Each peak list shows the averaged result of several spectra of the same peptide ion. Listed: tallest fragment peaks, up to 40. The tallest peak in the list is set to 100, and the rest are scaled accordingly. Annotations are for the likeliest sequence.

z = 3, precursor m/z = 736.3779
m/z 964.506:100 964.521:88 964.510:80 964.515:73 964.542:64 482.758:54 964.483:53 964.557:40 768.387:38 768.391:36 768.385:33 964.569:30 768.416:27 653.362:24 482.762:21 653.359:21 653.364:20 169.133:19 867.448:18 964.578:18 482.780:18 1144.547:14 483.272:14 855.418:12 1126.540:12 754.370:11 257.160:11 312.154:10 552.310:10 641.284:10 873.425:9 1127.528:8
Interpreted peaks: 312.154: PVD internal, 482.758: y8(2+), 552.310: y4, 641.284: b8-H2O, 653.362: y5, 754.370: b9-H2O, 768.387: y6, 855.418: b10-H2O, 867.448: y7, 873.425: b10, 964.510: y8, 1126.540: b13-H2O, 1127.528: b13-H2O isotope, 1144.547: b13
Hits:
- AGGVESGTLTVDGVPVDTYLTR	90%
Formula: C95H155N25O35
Calculated monoisotopic mass: 2206.1117 Da
Intensity explained: 31%
Order taken from the database: A1-T10, V11-G13, Y19-R22

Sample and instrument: The sample material stems from Zea mays. Fragmented using CID.